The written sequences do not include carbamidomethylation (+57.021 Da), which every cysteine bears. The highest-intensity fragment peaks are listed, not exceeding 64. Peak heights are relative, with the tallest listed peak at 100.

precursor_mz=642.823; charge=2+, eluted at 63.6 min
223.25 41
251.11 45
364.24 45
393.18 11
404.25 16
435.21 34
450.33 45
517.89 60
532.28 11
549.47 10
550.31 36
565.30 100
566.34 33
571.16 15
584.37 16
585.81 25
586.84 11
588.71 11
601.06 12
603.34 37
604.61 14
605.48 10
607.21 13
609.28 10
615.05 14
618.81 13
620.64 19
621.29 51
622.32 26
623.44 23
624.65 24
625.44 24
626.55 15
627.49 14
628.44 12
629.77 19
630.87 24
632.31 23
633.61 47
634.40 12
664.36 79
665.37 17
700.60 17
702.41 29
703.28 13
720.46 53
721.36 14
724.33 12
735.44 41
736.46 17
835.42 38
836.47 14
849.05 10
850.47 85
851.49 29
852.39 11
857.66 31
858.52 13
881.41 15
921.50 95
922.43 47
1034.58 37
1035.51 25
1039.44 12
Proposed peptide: SYLADAVDGFAR (prob. 0.99)
Modified residues: none; Monoisotopic mass: 1283.6146 Da; Backbone bonds with an ion: 9 of 11; Order not fixed by the main ion series: S1-Y2, A11-R12
Peak assignments: {"393.18": "y(3)", "450.33": "y(4)", "565.30": "y(5)", "664.36": "y(6)", "735.44": "y(7)", "850.47": "y(8)", "921.50": "y(9)", "1034.58": "y(10)", "517.89": "y(10)²⁺", "251.11": "b(2)", "364.24": "b(3)", "435.21": "b(4)", "550.31": "b(5)", "621.29": "b(6)", "720.46": "b(7)", "835.42": "b(8)", "1039.44": "b(10)", "532.28": "b(5)-H2O", "603.34": "b(6)-H2O", "702.41": "b(7)-H2O", "223.25": "a(2)", "633.61": "p-H2O²⁺", "566.34": "y(5) M+1", "622.32": "b(6) M+1", "665.37": "y(6) M+1", "703.28": "b(7)-H2O M+1", "721.36": "b(7) M+1", "736.46": "y(7) M+1", "836.47": "b(8) M+1", "851.49": "y(8) M+1", "922.43": "y(9) M+1", "1035.51": "y(10) M+1"}

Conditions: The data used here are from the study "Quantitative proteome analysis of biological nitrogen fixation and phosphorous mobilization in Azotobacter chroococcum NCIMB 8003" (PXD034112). The sample: organism: Azotobacter chroococcum; strain: NCIMB 8003; material: cells. Peptides were generated by digestion with trypsin. Note that the data were acquired on Orbitrap Fusion with CID fragmentation. Fragment m/z values are accurate only to about 0.5.